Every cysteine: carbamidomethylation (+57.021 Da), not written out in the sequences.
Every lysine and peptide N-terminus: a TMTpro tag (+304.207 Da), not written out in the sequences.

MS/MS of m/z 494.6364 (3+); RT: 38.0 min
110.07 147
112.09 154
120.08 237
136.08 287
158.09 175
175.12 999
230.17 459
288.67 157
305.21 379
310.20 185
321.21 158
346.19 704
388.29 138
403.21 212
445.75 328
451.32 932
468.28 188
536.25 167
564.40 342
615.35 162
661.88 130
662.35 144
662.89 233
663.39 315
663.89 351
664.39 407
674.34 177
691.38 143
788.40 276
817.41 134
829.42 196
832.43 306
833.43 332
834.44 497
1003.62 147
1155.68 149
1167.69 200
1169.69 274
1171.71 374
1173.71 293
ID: RDDNLLK
Chance of being right: 0.98
Mods: only the fixed ones | Monoisotopic mass: 1480.8859 Da | Explained intensity: 26% | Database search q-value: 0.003 | Observed mass: 1480.887 Da
Assignments: 451.32 (y1), 346.19 (b3^2+), 305.21 (cleaved tag), 564.40 (y2), 403.21 (b4^2+), 674.34 (b3-NH3), 288.67 (b2^2+), 112.09 (imm(R-NH3))

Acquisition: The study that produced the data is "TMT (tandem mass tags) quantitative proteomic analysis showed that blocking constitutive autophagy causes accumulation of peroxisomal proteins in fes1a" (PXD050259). Source species: Arabidopsis thaliana. Recorded for this sample: material: seedlings; medium: MS solid medium. Digested with trypsin. Setup: Q Exactive HF, HCD.